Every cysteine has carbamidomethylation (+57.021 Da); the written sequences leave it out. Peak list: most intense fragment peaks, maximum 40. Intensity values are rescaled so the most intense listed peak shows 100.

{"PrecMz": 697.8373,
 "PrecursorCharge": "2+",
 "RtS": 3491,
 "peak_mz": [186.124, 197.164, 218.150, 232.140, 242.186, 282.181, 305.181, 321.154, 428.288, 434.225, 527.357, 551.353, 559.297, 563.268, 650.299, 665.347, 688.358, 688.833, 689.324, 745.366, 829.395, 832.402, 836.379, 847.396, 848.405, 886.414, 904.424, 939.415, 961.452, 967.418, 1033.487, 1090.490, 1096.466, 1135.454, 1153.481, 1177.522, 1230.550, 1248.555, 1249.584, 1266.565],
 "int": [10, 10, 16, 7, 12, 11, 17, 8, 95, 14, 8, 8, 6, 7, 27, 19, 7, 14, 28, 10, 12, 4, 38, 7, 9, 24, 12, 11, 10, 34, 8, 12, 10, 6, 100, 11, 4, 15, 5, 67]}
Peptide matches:
* KLGEMWSEQ[+0.9840]SAK (prob. 99%)
Elemental formula: C60H95N15O21S; Precursor error: +3.8 ppm; Neutral mass: 1393.660 Da
Ion assignments: 218.150 (y_2), 305.181 (y_3), 434.225 (y_4), 563.268 (y_5), 650.299 (y_6), 836.379 (y_7), 967.418 (y_8), 1096.466 (y_9), 1153.481 (y_10), 1266.565 (y_11), 242.186 (b_2), 559.297 (b_5), 745.366 (b_6), 832.402 (b_7), 961.452 (b_8), 1090.490 (b_9), 1177.522 (b_10), 1248.555 (b_11), 282.181 (b_3-NH3), 1230.550 (b_11-H2O), 688.833 (prec-H2O²⁺), 689.324 (prec-NH3²⁺)

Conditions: The material is from Homo sapiens. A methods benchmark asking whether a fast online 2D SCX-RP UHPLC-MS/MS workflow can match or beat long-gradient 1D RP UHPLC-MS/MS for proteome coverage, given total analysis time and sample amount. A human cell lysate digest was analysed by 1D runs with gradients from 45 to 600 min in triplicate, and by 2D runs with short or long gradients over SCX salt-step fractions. Conditions of this sample: run type: fraction series; material: cell lysate tryptic digest; method: 2D SCX-RP UHPLC-MS/MS, long gradients; fraction: SCX 50 mM salt step. The peptides result from digestion with trypsin. Fragmentation | HCD.